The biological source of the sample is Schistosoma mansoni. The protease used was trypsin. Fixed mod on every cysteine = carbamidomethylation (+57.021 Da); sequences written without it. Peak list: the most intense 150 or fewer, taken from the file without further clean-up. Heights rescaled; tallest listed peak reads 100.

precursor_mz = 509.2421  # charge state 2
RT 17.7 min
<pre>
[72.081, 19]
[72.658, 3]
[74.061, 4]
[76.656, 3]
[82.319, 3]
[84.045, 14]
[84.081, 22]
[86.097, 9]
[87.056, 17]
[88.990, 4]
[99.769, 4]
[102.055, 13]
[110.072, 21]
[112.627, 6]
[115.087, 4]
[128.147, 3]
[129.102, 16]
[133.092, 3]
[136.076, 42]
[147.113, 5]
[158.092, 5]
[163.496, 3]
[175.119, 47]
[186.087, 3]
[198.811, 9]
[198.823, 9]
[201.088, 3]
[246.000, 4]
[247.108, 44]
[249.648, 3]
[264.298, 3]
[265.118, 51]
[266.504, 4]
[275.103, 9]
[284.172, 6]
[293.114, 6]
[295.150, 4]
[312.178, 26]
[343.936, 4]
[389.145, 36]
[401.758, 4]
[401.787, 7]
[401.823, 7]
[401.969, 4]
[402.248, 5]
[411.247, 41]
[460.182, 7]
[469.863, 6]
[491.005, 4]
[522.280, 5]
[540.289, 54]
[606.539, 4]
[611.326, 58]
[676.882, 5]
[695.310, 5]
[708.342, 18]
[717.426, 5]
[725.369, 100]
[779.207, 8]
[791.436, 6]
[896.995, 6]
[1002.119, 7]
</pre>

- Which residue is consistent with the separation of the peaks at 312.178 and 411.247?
  For a gap of 99.069, the match is valine (V), with residue mass 99.068.

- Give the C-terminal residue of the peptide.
  Arginine [R].

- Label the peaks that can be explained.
  175.119 y1, 312.178 y2, 411.247 y3, 540.289 y4, 611.326 y5, 725.369 y6, 293.114 b2, 158.092 y1-NH3, 295.150 y2-NH3, 522.280 y4-H2O, 708.342 y6-NH3, 275.103 b2-H2O, 389.145 b3-H2O, 460.182 b4-H2O, 102.055 a1, 265.118 a2, 186.087 internal NA, 201.088 internal AE, 72.081 V immonium, 84.045 E-H2O immonium, 87.056 N immonium, 110.072 H immonium, 136.076 Y immonium

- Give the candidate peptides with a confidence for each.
  EYNAEVHR (very high)

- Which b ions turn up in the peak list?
  b2.

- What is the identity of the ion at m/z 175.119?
  Identity of m/z 175.119: y1 - the last residue (R), charge 1+.